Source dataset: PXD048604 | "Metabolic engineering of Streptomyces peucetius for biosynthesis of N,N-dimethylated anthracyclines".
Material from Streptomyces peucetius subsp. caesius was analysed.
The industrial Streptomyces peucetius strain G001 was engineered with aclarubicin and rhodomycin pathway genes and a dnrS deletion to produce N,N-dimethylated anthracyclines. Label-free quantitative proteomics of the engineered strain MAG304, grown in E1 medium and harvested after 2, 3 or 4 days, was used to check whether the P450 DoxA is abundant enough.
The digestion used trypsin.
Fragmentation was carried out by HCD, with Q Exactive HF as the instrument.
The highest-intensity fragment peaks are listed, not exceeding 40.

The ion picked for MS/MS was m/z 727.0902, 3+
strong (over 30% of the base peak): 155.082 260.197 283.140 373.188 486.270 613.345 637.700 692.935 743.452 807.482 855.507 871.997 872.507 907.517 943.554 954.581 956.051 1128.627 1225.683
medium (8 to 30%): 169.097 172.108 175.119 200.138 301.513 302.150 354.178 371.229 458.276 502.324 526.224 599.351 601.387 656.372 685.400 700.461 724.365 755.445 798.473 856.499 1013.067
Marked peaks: 260.197 = y2 +LK, 502.324 = y4 +LE, 601.387 = y5 +V, 700.461 = y6 +V, 872.507 = y8 +GD, 943.554 = y9 +A, 1128.627 = y11 +GQ, 1225.683 = y12 +P, 613.345 = y12++, 200.138 = b2 +KA, 685.400 = b7, 798.473 = b8 +L, 855.507 = b9 +G, 954.581 = b10 +V, 371.229 = y3-H2O, 169.097 = b4-NH3++, 155.082 = PG internal, 283.140 = PGQ internal, 302.150 = PGF internal, 354.178 = PGQA internal, 373.188 = APGF internal, 486.270 = PGFAL internal, 526.224 = PGQAGD internal, 599.351 = PGFALL internal
ID: KAPGFALLGVPGQAGDVVLELK
ID confidence: confident, 99%
Also possible: n/a
Modified residues: none
Share of listed intensity explained: 61%
Measured neutral mass: 2178.249 Da
Residues whose order the peaks leave open: K1-A2, P3-L7, G12-Q13, G15-D16, L19-E20, L21-K22